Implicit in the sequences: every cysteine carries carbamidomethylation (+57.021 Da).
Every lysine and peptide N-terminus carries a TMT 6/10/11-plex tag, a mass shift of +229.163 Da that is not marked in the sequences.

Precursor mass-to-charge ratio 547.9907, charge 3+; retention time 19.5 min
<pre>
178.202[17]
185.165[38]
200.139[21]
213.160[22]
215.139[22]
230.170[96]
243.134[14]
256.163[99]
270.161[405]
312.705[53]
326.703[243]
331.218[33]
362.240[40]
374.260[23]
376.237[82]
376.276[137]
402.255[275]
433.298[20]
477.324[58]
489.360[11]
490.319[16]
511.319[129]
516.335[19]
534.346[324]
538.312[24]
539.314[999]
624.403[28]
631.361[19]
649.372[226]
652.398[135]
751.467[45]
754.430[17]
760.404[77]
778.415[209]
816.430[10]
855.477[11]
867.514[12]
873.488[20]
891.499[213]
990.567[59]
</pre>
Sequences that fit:
1) TAHIVLEDGTK - 99%
PTMs: only the fixed ones
Protein: Carbamoyl-phosphate synthase [ammonia], mitochondrial (Cps1, Q8C196)
Protein positions: 45-55
Neutral mass: 1640.950 Da
Residues whose order the peaks leave open: none
Annotated peaks:
m/z 185.165: IV-CO internal
m/z 213.160: IV internal
m/z 215.139: LE-CO internal
m/z 230.170: tag ion
m/z 243.134: LE internal
m/z 270.161: b3++
m/z 326.703: b4++
m/z 331.218: b1
m/z 374.260: a2
m/z 376.237: b5++
m/z 376.276: y1
m/z 402.255: b2
m/z 477.324: y2
m/z 511.319: a3
m/z 516.335: y3-H2O
m/z 534.346: y3
m/z 539.314: b3
m/z 624.403: a4
m/z 631.361: y4-H2O
m/z 649.372: y4
m/z 652.398: b4
m/z 751.467: b5
m/z 760.404: y5-H2O
m/z 778.415: y5
m/z 873.488: y6-H2O
m/z 891.499: y6
m/z 990.567: y7

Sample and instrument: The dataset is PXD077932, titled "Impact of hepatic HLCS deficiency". Sample from Mus musculus. Sample details: run type: fraction series; material: liver; genotype: Hlcs floxed; time: 24 h fasted; tmt mix: eGFP-injected control and iCre-injected Hlcs liver knockout; fraction: 1. The proteins had been digested by trypsin. Precursors were fragmented using HCD; instrument: Orbitrap Fusion Lumos.